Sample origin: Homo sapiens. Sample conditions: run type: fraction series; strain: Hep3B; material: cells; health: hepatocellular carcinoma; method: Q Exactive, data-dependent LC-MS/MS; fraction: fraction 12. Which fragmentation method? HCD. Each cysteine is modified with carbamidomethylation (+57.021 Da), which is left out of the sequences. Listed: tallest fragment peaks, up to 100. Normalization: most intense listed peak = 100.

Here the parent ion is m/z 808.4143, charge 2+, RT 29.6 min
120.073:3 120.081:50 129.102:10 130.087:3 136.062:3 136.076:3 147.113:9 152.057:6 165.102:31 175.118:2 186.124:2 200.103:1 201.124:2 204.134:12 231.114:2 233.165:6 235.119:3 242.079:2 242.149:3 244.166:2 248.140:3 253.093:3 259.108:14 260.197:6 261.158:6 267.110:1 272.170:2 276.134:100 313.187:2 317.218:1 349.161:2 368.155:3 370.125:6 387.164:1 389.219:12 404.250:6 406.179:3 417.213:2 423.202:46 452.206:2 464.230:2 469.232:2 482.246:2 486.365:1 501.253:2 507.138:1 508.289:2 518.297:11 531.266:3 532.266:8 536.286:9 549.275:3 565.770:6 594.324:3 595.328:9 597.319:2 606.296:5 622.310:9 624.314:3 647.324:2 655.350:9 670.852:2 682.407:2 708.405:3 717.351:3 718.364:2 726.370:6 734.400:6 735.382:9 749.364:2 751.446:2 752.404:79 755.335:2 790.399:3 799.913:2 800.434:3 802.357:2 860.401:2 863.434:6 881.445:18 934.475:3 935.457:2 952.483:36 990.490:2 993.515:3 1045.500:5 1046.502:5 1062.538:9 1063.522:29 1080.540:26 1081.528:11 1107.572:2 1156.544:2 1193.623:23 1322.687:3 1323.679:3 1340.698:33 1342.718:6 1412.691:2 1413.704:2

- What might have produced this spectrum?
  FQFLQAEPHNSLGK
P(correct): 0.99
Other possibilities: nothing close

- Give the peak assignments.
  120.081,immonium F
129.102,y(1)-H2O
130.087,y(1)-NH3
147.113,y(1)
186.124,y(2)-H2O
200.103,internal QA
201.124,internal SL
204.134,y(2)
233.165,internal FL-CO
235.119,internal PH
242.149,internal LQ
248.140,a(2)
259.108,b(2)-NH3
261.158,internal FL
276.134,b(2)
313.187,internal LQA
317.218,y(3)
349.161,internal PHN
389.219,internal QFL
404.250,y(4)
406.179,b(3)-NH3
423.202,b(3)
508.289,a(4)
518.297,y(5)
532.266,y(10)-NH3²⁺
536.286,b(4)
549.275,internal PHNSL
597.319,y(11)²⁺
606.296,internal PHNSLG
647.324,b(5)-NH3
655.350,y(6)
670.852,y(12)²⁺
734.400,y(7)-H2O
735.382,b(6)
752.404,y(7)
863.434,y(8)-H2O
881.445,y(8)
934.475,y(9)-H2O
935.457,y(9)-NH3
952.483,y(9)
1062.538,y(10)-H2O
1063.522,y(10)-NH3
1080.540,y(10)
1193.623,y(11)
1322.687,y(12)-H2O
1323.679,y(12)-NH3
1340.698,y(12)
1412.691,b(12)
1413.704,b(12) M+1

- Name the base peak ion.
  At m/z 276.134 the ion is b(2), which denotes the first 2 residues (FQ), charge 1+.

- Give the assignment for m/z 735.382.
  m/z 735.382 is assigned as b(6), that is, the first 6 residues (FQFLQA), charge 1+.